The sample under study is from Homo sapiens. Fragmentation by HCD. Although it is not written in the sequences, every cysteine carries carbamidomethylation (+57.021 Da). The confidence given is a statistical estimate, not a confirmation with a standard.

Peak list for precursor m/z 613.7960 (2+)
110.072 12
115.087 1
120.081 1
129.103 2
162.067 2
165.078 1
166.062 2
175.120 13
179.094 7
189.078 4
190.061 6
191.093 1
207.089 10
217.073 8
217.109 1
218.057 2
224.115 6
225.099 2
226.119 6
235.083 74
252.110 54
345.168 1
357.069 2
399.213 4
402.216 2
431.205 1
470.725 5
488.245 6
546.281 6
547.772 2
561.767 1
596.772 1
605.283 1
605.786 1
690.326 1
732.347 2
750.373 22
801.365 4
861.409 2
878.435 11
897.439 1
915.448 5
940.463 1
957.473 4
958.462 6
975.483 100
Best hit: NHPQGFFSHR
Probability: 0.99
Modified residues: none
Formula: C55H75N19O14
Calculated mass: 1225.5741 Da
Intensity explained: 84%
Backbone bonds with an ion: 6 of 9
Species: Homo sapiens
Stretches of unproven order: N1-H2, G5-F6, S8-H9
Fragment matches: y1 at 175.120, y3 at 399.213, y4 at 546.281, y6 at 750.373, y7 at 878.435, y8 at 975.483, y8^2+ at 488.245, b2 at 252.110, y7-17 at 861.409, y7-17^2+ at 431.205, y8-18 at 957.473, y8-17 at 958.462, y9-18^2+ at 547.772, b2-17 at 235.083, a2 at 224.115, precursor-17^2+ at 605.283, int(SH-18) at 207.089, int(SH) at 225.099, int(PQ) at 226.119, H immonium at 110.072, F immonium at 120.081, precursor-17^2+ isotope at 605.786